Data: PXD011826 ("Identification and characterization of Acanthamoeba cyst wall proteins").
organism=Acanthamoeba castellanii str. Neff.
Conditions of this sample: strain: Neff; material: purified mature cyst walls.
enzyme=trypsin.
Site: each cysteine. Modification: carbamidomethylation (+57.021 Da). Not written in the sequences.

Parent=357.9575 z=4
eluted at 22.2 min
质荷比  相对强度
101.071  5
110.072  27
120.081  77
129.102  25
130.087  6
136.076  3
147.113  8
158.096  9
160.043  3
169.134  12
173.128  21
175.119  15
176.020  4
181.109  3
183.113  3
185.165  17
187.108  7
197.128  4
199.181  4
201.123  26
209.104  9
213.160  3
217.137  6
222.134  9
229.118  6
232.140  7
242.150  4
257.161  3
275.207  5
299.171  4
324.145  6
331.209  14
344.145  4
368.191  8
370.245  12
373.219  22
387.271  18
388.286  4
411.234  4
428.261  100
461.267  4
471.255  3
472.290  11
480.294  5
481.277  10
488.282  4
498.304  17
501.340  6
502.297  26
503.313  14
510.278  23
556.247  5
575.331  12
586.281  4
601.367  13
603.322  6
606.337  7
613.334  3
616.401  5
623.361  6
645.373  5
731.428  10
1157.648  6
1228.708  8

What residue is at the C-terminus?
Residue: arginine (R).

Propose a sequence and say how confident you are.
SLAHVANLIHPTR
Chance of being right: 0.99

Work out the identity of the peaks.
| m/z | ion |
|---|---|
| 110.072 | imm. H |
| 201.123 | b(2) |
| 510.278 | y(4) |
| 373.219 | y(3) |
| 173.128 | a(2) |
| 175.119 | y(1) |
| 606.337 | y(5)-NH3 |
| 623.361 | y(5) |
| 1157.648 | y(10) |
| 299.171 | internal ANL |
| 461.267 | y(8)++ |
| 183.113 | b(2)-H2O |

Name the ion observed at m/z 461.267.
You are looking at y(8)++ at m/z 461.267, which corresponds to the last 8 residues (ANLIHPTR), charge 2+.

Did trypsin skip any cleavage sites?
No missed cleavages.

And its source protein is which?
Eukaryotic translation initiation factor 3 subunit A (ACA1_218600, L8GSV9), residues 510 to 522.